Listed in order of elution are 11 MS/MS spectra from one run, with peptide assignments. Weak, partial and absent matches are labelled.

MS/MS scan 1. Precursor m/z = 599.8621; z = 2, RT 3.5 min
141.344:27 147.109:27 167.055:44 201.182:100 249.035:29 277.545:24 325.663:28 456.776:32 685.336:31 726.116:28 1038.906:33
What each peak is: none made
Plausible peptides: no reliable match

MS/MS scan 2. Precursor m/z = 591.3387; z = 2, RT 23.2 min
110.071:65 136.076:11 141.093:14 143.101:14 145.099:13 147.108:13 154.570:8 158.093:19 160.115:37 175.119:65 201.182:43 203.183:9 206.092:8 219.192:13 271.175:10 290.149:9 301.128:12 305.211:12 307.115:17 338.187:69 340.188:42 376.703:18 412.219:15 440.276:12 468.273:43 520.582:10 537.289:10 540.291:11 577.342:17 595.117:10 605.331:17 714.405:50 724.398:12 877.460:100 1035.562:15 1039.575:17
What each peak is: none made
Plausible peptides: no peptide assigned

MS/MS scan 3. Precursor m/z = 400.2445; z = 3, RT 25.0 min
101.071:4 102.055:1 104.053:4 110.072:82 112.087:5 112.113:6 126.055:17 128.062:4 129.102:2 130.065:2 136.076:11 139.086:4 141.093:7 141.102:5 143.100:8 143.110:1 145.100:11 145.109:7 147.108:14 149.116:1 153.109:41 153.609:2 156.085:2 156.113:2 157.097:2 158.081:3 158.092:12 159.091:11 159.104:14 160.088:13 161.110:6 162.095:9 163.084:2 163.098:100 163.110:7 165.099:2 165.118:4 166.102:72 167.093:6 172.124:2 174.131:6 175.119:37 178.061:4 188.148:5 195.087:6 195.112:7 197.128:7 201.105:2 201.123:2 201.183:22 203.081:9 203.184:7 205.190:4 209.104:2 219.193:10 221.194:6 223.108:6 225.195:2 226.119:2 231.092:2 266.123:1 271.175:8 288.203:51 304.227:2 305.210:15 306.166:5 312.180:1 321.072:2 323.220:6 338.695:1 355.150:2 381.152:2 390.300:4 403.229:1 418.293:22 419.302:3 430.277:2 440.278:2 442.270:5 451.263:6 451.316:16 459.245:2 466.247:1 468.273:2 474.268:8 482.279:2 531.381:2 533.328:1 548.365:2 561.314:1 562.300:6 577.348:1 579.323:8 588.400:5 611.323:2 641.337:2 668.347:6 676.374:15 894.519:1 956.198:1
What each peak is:
| m/z | ion |
|---|---|
| 110.072 | imm. H |
| 112.087 | imm. R-NH3 |
| 158.092 | y1-NH3 |
| 175.119 | y1 |
| 266.123 | GHA internal |
| 271.175 | y2-NH3 |
| 288.203 | y2 |
| 305.210 | whole tag |
| 306.166 | y5^2 |
| 381.152 | GHAD internal |
| 390.300 | a1 |
| 403.229 | y3 |
| 418.293 | b1 |
| 474.268 | y4 |
| 531.381 | b2 |
| 588.400 | b3 |
| 611.323 | y5 |
| 668.347 | y6 |
Plausible peptides:
1. (+304.21)-LLGHADLR, fairly confident
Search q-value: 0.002 | Order not fixed by the main ion series: none

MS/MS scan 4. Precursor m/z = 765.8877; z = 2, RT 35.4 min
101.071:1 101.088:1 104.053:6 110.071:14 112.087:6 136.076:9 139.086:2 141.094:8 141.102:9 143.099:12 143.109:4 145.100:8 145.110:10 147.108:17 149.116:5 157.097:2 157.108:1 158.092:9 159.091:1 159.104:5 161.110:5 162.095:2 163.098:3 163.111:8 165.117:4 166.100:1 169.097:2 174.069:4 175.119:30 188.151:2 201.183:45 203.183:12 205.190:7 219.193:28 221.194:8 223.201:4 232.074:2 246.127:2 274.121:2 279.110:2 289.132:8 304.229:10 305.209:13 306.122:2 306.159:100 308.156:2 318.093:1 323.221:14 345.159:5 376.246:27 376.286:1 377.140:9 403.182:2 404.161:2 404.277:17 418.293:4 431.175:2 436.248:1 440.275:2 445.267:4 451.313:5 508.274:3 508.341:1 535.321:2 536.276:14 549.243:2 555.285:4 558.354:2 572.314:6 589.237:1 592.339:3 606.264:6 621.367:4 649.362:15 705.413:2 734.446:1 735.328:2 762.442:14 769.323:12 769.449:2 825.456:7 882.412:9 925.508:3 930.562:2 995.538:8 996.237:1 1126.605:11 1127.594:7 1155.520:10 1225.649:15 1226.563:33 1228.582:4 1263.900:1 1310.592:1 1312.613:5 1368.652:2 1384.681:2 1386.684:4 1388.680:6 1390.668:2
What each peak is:
| m/z | ion |
|---|---|
| 104.053 | imm. M |
| 112.087 | imm. R-NH3 |
| 136.076 | imm. Y |
| 157.108 | y1-H2O |
| 158.092 | y1-NH3 |
| 175.119 | y1 |
| 289.132 | y2-NH3 |
| 305.209 | whole tag |
| 306.159 | y2 |
| 376.246 | b1 |
| 403.182 | y3-H2O |
| 404.161 | y3-NH3 |
| 536.276 | b2 |
| 549.243 | y5 |
| 589.237 | y6-NH3 |
| 606.264 | y6 |
| 621.367 | a3 |
| 649.362 | b3 |
| 734.446 | a4 |
| 762.442 | b4 |
| 769.323 | y7 |
| 882.412 | y8 |
| 925.508 | b5 |
| 1155.520 | y10 |
Plausible peptides:
1. (+304.21)-AC(+57.02)IIYGGADMR, confident
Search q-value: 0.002 | Order not fixed by the main ion series: G7-D9

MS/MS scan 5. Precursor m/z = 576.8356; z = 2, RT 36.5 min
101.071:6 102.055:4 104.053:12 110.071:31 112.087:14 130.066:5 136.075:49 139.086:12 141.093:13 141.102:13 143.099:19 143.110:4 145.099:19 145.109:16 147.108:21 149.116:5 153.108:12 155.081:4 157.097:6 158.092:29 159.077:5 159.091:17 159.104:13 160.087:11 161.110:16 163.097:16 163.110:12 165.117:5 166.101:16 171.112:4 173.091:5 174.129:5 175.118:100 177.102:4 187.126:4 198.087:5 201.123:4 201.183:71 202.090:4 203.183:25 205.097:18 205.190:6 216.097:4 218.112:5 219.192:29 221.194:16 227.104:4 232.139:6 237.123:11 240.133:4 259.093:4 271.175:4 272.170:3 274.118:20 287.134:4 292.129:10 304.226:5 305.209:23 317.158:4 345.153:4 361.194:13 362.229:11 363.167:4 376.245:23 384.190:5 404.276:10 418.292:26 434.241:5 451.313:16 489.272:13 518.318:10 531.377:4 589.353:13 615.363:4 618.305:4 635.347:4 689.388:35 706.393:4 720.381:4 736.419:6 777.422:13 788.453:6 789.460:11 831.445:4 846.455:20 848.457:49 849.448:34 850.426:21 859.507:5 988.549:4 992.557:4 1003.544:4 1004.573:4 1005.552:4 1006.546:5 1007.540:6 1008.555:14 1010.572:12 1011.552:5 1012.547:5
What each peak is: none made
Plausible peptides: unidentified

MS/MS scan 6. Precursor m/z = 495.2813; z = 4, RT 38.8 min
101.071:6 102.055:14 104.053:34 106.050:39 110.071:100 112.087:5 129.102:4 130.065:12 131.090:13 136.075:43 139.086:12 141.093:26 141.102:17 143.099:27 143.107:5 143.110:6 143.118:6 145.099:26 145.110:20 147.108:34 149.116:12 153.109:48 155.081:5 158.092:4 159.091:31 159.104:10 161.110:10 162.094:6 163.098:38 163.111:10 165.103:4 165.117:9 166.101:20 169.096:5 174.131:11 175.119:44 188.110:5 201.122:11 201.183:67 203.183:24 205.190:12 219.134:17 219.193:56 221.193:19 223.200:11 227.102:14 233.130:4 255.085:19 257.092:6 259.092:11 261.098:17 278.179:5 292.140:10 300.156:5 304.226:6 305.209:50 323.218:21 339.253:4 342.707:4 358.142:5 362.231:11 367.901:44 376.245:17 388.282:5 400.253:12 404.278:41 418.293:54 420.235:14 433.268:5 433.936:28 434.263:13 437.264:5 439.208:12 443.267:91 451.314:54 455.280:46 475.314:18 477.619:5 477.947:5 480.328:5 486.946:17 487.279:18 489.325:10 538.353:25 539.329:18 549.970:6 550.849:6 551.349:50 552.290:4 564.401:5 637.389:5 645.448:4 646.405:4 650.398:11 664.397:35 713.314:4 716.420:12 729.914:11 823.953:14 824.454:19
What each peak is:
| m/z | ion |
|---|---|
| 102.055 | imm. E |
| 104.053 | imm. M |
| 106.050 | y1 |
| 110.071 | imm. H |
| 201.122 | y2-H2O |
| 219.134 | y2 |
| 278.179 | b2^2 |
| 305.209 | whole tag |
| 358.142 | PEM internal |
| 367.901 | b4^3 |
| 400.253 | b5^3 |
| 418.293 | b1 |
| 443.267 | b6^3 |
| 486.946 | b7^3 |
| 487.279 | b7^3 isotope |
| 551.349 | b4^2 |
| 664.397 | b6^2 |
| 729.914 | b7^2 |
| 823.953 | b9^2 |
| 824.454 | b9^2 isotope |
Plausible peptides:
1. (+304.21)-IHK(+304.21)NPEMMGILS, fairly confident
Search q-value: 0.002 | Order not fixed by the main ion series: K3-N4, M8-G9

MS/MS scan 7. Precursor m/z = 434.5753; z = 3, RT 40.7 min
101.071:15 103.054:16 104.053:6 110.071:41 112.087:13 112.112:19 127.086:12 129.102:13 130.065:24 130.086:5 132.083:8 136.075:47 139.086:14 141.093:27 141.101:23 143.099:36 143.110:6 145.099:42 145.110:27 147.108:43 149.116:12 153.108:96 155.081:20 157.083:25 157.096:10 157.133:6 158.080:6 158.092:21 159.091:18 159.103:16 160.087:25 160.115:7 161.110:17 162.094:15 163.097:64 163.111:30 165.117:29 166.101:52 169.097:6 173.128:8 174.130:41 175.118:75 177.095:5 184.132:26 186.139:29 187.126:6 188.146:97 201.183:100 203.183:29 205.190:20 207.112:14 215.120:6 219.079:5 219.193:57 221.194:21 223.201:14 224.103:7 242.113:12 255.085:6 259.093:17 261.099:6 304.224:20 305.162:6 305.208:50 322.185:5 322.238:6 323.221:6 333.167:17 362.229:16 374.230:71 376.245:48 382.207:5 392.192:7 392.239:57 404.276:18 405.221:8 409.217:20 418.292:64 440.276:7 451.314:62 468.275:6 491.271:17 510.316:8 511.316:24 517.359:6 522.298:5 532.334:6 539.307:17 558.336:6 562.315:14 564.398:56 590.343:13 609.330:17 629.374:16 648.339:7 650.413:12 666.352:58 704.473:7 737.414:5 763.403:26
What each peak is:
| m/z | ion |
|---|---|
| 112.087 | imm. R-NH3 |
| 158.092 | y1-NH3 |
| 175.118 | y1 |
| 305.162 | y2-NH3 |
| 305.208 | whole tag |
| 322.185 | y2 |
| 382.207 | y7^2 |
| 392.192 | y3-NH3 |
| 392.239 | b1 |
| 409.217 | y3 |
| 511.316 | a2 |
| 522.298 | y4 |
| 539.307 | b2 |
| 609.330 | y5 |
| 648.339 | y6-H2O |
| 666.352 | y6 |
| 763.403 | y7 |
Plausible peptides:
1. (+304.21)-SFPGSISFR, confident
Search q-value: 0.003 | Order not fixed by the main ion series: none

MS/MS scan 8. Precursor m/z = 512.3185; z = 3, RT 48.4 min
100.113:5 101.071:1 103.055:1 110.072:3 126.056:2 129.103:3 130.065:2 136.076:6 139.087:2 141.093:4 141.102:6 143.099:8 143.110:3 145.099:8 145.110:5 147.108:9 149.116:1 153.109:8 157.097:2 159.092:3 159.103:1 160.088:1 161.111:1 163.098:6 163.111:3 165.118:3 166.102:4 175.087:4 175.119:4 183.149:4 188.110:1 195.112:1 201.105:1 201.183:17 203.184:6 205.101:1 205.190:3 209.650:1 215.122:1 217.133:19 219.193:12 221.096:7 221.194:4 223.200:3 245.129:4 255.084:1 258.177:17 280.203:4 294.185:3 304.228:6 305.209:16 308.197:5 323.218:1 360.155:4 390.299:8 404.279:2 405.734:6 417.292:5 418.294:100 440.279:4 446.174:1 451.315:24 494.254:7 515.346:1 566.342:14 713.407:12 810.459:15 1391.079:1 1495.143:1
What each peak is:
| m/z | ion |
|---|---|
| 195.112 | PP internal |
| 217.133 | PF-CO internal |
| 245.129 | PF internal |
| 305.209 | whole tag |
| 308.197 | PPI internal |
| 360.155 | PFD internal |
| 390.299 | a1 |
| 405.734 | y4^2 |
| 418.294 | b1 |
| 451.315 | y1 |
| 515.346 | b2 |
| 566.342 | y2 |
| 713.407 | y3 |
| 810.459 | y4 |
Plausible peptides:
1. (+304.21)-IPPIPFDK(+304.21), fairly confident
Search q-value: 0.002 | Order not fixed by the main ion series: P3-I4

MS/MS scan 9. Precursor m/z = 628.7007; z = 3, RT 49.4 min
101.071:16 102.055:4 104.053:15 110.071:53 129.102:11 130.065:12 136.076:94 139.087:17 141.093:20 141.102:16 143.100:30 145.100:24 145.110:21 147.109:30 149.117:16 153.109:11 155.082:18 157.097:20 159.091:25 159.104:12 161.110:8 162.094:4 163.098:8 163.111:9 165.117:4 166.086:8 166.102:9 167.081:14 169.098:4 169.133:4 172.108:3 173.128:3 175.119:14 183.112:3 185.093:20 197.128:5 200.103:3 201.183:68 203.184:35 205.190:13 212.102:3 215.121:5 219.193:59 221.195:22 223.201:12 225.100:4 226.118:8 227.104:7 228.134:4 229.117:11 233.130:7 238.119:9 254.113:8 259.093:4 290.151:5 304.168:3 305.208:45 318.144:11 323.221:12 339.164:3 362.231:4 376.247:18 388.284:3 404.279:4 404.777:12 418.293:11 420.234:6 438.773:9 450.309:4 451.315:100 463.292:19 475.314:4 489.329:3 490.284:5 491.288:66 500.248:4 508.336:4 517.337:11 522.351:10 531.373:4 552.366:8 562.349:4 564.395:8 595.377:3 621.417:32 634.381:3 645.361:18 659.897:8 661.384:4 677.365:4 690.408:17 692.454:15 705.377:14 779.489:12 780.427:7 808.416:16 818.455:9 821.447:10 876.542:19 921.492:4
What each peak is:
| m/z | ion |
|---|---|
| 136.076 | imm. Y |
| 159.091 | imm. W |
| 305.208 | whole tag |
| 318.144 | PGY internal |
| 438.773 | y6^2 |
| 451.315 | y1 |
| 463.292 | a1 |
| 491.288 | b1 |
| 564.395 | y2 |
| 621.417 | y3 |
| 645.361 | b3 |
| 692.454 | y4 |
| 779.489 | y5 |
| 780.427 | a4 |
| 808.416 | b4 |
| 876.542 | y6 |
Plausible peptides:
1. (+304.21)-WPGYLSPSAGLK(+304.21), confident
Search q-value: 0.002 | Order not fixed by the main ion series: P2-G3, L5-S6

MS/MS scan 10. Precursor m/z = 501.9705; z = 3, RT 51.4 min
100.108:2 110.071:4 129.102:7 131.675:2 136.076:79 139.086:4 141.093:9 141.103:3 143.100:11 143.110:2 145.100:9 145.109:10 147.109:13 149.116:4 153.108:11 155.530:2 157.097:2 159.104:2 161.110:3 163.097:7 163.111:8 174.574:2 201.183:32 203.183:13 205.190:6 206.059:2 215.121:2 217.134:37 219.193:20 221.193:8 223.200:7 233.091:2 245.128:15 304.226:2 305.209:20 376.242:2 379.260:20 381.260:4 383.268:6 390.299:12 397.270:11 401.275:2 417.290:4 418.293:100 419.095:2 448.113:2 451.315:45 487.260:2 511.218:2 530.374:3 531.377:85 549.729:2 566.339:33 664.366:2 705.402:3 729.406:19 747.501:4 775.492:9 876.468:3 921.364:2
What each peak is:
| m/z | ion |
|---|---|
| 136.076 | imm. Y |
| 217.134 | PF-CO internal |
| 245.128 | PF internal |
| 305.209 | whole tag |
| 390.299 | a1 |
| 418.293 | b1 |
| 451.315 | y1 |
| 487.260 | y5^2 |
| 531.377 | b2 |
| 566.339 | y2 |
| 729.406 | y3 |
| 747.501 | a4 |
| 775.492 | b4 |
| 876.468 | y4 |
Plausible peptides:
1. (+304.21)-LLPFYDK(+304.21), fairly confident
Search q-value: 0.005 | Order not fixed by the main ion series: none

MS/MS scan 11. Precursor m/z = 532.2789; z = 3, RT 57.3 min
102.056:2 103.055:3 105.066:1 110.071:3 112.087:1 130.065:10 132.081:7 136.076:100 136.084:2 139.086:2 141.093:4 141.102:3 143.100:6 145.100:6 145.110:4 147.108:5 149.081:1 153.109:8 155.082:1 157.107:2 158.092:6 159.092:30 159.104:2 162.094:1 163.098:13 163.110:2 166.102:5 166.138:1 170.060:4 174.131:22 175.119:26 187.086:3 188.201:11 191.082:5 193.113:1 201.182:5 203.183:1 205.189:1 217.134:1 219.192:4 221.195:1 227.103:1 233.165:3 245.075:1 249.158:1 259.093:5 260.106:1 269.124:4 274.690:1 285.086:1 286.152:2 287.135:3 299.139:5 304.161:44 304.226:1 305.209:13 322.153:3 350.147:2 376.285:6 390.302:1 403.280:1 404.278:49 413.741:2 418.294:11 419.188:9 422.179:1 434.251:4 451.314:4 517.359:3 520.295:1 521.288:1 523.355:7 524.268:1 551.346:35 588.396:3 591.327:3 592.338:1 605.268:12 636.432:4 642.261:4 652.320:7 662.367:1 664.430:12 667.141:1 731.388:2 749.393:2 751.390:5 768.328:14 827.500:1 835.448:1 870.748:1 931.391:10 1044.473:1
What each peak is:
| m/z | ion |
|---|---|
| 102.056 | imm. E |
| 112.087 | imm. R-NH3 |
| 136.076 | imm. Y |
| 157.107 | y1-H2O |
| 158.092 | y1-NH3 |
| 159.092 | imm. W |
| 175.119 | y1 |
| 245.075 | DE internal |
| 286.152 | y2-H2O |
| 287.135 | y2-NH3 |
| 304.161 | y2 |
| 305.209 | whole tag |
| 322.153 | YW-CO internal |
| 350.147 | YW internal |
| 376.285 | a1 |
| 404.278 | b1 |
| 419.188 | y3 |
| 523.355 | a2 |
| 551.346 | b2 |
| 605.268 | y4 |
| 636.432 | a3 |
| 664.430 | b3 |
| 768.328 | y5 |
| 827.500 | b4 |
| 931.391 | y6 |
| 1044.473 | y7 |
Plausible peptides:
1. (+304.21)-VFLYYWDER, confident
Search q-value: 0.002 | Order not fixed by the main ion series: none

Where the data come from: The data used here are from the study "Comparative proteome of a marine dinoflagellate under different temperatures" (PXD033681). The origin of the sample is Prorocentrum donghaiense. The study asks how temperature changes the proteome of the marine dinoflagellate Prorocentrum donghaiense. Cultures were acclimated semi-continuously at 19, 22, 25 and 28 °C, and two biological replicates per temperature were combined in one iTRAQ 8-plex set that was fractionated before LC-MS/MS. Trizol protein extraction, reduction/alkylation, trypsin digestion, C18 desalting, iTRAQ 8-plex labelling, high-pH reversed-phase fractionation, nano-LC-MS/MS on a Q Exactive. Recorded for this sample: material: cells; medium: K medium in filtered seawater (30 psu); itraq mix: 19, 22, 25 and 28 °C, two biological replicates each. Enzyme: trypsin. The instrument in this experiment was Q Exactive; ions were fragmented by HCD.